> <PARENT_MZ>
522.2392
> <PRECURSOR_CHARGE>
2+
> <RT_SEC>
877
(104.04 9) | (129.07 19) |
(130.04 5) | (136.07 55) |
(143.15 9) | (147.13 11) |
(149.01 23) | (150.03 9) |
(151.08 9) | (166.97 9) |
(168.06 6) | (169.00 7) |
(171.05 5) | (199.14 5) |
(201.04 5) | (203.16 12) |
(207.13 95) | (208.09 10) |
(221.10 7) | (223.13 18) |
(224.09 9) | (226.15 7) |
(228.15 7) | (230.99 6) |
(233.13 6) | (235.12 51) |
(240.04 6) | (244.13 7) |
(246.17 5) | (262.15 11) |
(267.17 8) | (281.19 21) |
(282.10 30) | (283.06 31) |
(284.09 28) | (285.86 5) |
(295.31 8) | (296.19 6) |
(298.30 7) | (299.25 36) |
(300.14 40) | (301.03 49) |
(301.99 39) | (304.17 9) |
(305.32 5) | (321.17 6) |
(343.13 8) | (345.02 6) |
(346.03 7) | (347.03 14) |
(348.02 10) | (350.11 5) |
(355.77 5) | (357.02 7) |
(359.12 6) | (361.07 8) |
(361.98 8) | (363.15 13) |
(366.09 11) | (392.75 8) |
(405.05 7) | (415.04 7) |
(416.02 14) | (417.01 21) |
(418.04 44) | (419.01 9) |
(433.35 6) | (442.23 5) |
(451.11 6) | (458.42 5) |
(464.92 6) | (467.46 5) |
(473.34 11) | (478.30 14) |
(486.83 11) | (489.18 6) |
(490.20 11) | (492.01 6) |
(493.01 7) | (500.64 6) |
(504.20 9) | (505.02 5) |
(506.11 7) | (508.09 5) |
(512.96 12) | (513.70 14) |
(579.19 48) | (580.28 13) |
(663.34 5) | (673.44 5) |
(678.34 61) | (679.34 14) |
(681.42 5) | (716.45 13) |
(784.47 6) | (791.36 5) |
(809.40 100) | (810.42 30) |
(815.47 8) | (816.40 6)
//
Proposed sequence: AYMVTDTDK
P(correct): 0.99
Not ruled out: none
Modifications: none; Elemental formula: C44H70N10O17S; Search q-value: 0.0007; Observed mass: 1042.464 Da; Residues the ladder does not order: none
Peak labels: y1 = 147.13; y2 = 262.15; y3 = 363.15; y4 = 478.30; y5 = 579.19; y6 = 678.34; y7 = 809.40; y8 2+ = 486.83; b2 = 235.12; b3 = 366.09; b6 = 681.42; y1-H2O = 129.07; y2-H2O = 244.13; y7-H2O = 791.36; b6-H2O = 663.34; a2 = 207.13; imm M = 104.04; imm Y = 136.07; y5 M+1 = 580.28; y6 M+1 = 679.34; y7 M+1 = 810.42

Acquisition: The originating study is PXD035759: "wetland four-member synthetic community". Cell pellets lysed in SDS/DTT buffer at 60 °C, TCA/acetone precipitation, filter-aided sample preparation with Trypsin/LysC digestion; 2D-LC-MS/MS, label-free, on an Orbitrap instrument. Recorded for this sample: organism: Ruminiclostridium cellulolyticum + Desulfovibrio vulgaris + Methanospirillum hungatei + Methanosaeta concilii; strain: H10 + Hildenborough + JF-1 + GP6; material: cells (quad-culture cell pellet); medium: modified VM medium with 10 g/L cellulose. Digestion protease: trypsin. Note that the data were acquired on LTQ Orbitrap Elite with HCD fragmentation. Fragment m/z values are accurate only to about 0.5.